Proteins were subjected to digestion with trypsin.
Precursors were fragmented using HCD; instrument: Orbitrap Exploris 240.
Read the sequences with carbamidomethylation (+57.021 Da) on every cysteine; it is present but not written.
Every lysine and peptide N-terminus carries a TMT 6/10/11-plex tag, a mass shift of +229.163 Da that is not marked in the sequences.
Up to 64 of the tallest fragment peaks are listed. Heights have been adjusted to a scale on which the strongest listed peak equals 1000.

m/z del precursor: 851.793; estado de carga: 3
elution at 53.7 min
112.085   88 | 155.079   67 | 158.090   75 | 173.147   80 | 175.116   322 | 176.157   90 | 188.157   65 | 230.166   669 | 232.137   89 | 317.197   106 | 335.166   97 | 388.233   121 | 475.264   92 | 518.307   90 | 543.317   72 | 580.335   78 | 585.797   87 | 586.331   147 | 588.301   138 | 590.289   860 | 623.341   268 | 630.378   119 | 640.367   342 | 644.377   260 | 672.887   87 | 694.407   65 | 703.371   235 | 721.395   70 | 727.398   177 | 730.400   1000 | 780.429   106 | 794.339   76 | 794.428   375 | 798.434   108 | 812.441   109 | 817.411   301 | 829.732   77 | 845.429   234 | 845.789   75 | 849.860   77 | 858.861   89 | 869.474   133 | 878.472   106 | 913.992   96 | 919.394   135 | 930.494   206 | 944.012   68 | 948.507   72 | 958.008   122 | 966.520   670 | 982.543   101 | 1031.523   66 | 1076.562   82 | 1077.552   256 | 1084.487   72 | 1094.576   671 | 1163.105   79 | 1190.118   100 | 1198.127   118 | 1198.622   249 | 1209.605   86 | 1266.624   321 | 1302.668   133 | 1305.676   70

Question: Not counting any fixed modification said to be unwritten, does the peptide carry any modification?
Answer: No, none to report.

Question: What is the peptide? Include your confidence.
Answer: SASDINLKGDQPAASPGPTLR
ID confidence: 99%

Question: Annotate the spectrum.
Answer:
y1	175.116
y5	543.317
y6	640.367
y7	727.398
y8	798.434
y9	869.474
y10	966.520
y11	1094.576
y12	1209.605
y13	1266.624
y14 2+	812.441
y17 2+	982.543
b1	317.197
b2	388.233
b3	475.264
b4	590.289
b5	703.371
b6	817.411
b7	930.494
b8 2+	644.377
b9 2+	672.887
b10 2+	730.400
b11 2+	794.428
b13 2+	878.472
b14 2+	913.992
y1-NH3	158.090
y6-NH3	623.341
y8-H2O	780.429
y11-H2O	1076.562
y11-NH3	1077.552
b10-H2O 2+	721.395
b15-H2O 2+	948.507
parent-H2O 3+	845.789
int PG	155.079
imm(R-NH3)	112.085
intact tag	230.166